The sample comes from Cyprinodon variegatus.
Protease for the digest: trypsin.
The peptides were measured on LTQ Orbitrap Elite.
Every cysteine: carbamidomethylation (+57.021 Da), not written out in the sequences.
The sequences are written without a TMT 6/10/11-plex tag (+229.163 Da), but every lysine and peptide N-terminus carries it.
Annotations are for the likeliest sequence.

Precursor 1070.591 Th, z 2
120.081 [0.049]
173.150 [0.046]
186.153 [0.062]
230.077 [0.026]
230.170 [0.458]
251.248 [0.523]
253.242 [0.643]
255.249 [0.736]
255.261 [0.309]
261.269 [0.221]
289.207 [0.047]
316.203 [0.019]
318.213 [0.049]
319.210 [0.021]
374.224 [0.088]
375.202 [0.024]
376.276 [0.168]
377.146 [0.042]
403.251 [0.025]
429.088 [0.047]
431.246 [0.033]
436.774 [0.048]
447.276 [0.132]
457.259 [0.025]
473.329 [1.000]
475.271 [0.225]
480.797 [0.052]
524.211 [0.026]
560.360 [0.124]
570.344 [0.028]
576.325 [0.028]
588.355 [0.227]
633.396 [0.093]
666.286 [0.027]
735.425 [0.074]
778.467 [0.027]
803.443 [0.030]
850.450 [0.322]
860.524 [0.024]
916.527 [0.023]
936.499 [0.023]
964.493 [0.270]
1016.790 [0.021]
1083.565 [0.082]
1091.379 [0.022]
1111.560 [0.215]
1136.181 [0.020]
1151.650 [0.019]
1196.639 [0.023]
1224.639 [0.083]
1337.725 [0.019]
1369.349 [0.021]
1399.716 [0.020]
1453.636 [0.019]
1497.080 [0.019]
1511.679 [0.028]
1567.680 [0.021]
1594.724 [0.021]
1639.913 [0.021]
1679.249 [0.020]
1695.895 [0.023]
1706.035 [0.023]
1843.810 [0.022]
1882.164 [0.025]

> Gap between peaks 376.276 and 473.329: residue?
A residue mass of 97.053, that of proline (P), matches the observed gap of 97.053.

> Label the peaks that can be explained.
376.276,y1
473.329,y2
803.443,y5
916.527,y6
374.224,b2
475.271,b3
588.355,b4
735.425,b5
850.450,b6
964.493,b7
1111.560,b8
1224.639,b9
1337.725,b10
457.259,b3-H2O
570.344,b4-H2O
289.207,a1
447.276,a3
560.360,a4
936.499,a7
1083.565,a8
230.077,int(DN)
375.202,int(NFL)
377.146,int(FDN)
524.211,int(FDNF)
120.081,Imm-F
230.170,tag ion

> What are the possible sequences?
SGTIFDNFLITNDPK (confidence 0.99)

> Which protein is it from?
Calreticulin (A0A3Q2DK11), residues 324 to 338 (not unique: other genes encoding it, 1).

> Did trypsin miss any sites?
The peptide contains none.

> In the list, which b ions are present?
b2, b3, b4, b5, b6, b7, b8, b9 and b10.

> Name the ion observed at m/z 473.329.
Identity of m/z 473.329: y2 - the last 2 residues (PK), charge 1+.